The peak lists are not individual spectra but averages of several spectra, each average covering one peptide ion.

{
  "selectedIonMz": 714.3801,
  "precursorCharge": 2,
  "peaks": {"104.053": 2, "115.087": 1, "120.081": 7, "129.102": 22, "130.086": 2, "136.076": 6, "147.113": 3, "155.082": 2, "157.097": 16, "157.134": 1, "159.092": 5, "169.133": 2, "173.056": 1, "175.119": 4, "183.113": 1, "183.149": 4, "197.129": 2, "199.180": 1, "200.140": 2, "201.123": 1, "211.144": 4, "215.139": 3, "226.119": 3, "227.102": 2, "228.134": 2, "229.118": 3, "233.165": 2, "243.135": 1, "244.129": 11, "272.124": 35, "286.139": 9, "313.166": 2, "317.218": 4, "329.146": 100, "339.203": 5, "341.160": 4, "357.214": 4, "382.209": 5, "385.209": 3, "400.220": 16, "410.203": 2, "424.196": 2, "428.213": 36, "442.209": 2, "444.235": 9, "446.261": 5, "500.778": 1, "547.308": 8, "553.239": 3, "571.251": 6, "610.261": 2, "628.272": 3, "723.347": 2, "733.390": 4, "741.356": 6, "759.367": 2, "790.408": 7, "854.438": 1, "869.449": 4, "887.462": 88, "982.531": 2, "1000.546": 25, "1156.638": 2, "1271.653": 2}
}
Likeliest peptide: [+43.0058]-LDGVIPGWTEGLK
Confidence: confident, 99%
Chemical formula: C65H102N16O20
Matched intensity: 82%
Bond coverage: 11 of 12
Organism: Escherichia coli
Order not fixed by the main ion series: G11-L12
Annotation:
a1+	129.102
y1-NH3+	130.086
y1+	147.113
int PG	155.082
b1+	157.097
immonium W	159.092
int DG	173.056
int IP-CO	183.149
int IP	211.144
a2+	244.129
b2+	272.124
y3+	317.218
b3+	329.146
int PGW	341.160
int DGVI	385.209
a4+	400.220
b4-H2O+	410.203
b4+	428.213
int PGWT	442.209
y8++	444.235
y4+	446.261
y9++	500.778
y5+	547.308
int PGWTE	571.251
int PGWTEG	628.272
y6+	733.390
y7+	790.408
y8-H2O+	869.449
y8+	887.462
y9+	1000.546
y11+	1156.638
y12+	1271.653

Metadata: organism=Escherichia coli. MS/MS fragmentation: HCD.